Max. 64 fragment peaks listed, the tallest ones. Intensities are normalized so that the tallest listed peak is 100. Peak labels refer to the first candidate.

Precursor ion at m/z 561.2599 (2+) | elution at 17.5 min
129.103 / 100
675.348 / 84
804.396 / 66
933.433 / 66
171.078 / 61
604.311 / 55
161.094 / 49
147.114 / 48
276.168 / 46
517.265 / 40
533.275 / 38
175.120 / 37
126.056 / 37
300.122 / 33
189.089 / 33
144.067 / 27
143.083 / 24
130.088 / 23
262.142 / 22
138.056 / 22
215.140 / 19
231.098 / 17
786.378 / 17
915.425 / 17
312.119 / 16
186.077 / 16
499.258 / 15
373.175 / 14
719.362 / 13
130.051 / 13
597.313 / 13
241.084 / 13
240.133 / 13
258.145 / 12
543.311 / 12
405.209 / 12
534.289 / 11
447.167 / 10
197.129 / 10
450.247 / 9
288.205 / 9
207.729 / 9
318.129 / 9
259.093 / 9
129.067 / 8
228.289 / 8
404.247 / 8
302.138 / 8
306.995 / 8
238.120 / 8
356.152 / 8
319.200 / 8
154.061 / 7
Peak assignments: internal-AA 143.083 | a2 161.094 | b2-H2O 171.078 | y1 175.120 | b2 189.089 | internal-TE 231.098 | internal-EE-H2O 241.084 | internal-EE 259.093 | y2 276.168 | b3-H2O 300.122 | b3 318.129 | y3 405.209 | y4 533.275 | y5 604.311 | y6 675.348 | y7-H2O 786.378 | y7 804.396 | y8-H2O 915.425 | y8 933.433
Rank 1: STEEAAQETR [confident]
Modifications: none
Chemical formula: C43H72N14O21
Calculated monoisotopic mass: 1120.4996 Da
Precursor mass error: +5.0 ppm
Share of listed intensity explained: 53%
Backbone bonds with an ion: 8 of 9
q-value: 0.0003
Protein match: glycogenin glucosyltransferase (A0A8R2QW91)
Position in protein: 1127-1136
Species: Bombyx mori
Order not shown by the fragments: S1-T2

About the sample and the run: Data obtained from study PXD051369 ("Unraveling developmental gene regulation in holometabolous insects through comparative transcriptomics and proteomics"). Organism of origin: Bombyx mori. Experimental condition: material: whole animal; time: egg, freshly laid (white); stage: egg. Enzyme: trypsin. For these measurements the instrument was Orbitrap Exploris 480 and fragmentation was done by HCD.